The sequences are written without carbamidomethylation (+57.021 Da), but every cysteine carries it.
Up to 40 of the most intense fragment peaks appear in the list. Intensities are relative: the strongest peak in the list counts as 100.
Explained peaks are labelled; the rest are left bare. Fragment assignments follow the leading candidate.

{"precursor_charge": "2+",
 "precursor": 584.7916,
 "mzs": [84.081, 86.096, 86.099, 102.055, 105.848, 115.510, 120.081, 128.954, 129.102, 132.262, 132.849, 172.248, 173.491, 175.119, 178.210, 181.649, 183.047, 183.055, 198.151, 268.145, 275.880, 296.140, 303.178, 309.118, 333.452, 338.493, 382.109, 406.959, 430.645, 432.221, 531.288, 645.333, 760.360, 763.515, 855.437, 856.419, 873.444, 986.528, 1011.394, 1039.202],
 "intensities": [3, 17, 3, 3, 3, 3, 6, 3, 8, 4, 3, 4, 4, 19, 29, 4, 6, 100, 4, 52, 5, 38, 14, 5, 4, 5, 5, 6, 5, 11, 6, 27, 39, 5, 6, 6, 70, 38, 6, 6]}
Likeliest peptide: no reliable match
Observed mass: 1167.569 Da

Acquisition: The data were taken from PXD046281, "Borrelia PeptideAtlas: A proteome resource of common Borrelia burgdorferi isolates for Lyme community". Source species: Borreliella burgdorferi. Recorded for this sample: run type: fraction series; strain: B31-5A4; extract: total proteome, high pH reversed-phase fractionation; fraction: fraction 1.